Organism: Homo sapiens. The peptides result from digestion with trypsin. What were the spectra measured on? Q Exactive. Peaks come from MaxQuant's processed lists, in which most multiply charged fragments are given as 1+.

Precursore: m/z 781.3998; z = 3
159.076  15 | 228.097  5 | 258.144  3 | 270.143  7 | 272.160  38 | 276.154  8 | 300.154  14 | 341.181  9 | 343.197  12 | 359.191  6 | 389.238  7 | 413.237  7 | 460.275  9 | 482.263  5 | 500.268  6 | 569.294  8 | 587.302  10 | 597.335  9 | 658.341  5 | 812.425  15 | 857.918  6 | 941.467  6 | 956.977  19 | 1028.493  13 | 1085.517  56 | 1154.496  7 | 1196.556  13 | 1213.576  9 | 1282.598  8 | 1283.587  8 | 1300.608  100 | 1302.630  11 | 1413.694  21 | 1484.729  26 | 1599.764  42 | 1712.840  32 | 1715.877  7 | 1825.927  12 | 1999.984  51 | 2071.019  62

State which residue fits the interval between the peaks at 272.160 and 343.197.
The gap amounts to 71.037; the matching residue is alanine (A) at residue mass 71.037.

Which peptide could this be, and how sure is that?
{"TGIASSILDAISQGSESQHALEK": "99%"}

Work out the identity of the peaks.
159.076 b2 | 258.144 y2-H2O | 272.160 b3 | 276.154 y2 | 300.154 int. LDA | 343.197 b4 | 359.191 int. IASS | 389.238 y3 | 413.237 int. ILDA | 460.275 y4 | 597.335 y5 | 812.425 y7 | 941.467 y8 | 956.977 y18++ | 1028.493 y9 | 1085.517 y10 | 1196.556 y11-NH3 | 1213.576 y11 | 1282.598 y12-H2O | 1283.587 y12-NH3 | 1300.608 y12 | 1413.694 y13 | 1484.729 y14 | 1599.764 y15 | 1712.840 y16 | 1825.927 y17 | 1999.984 y19 | 2071.019 y20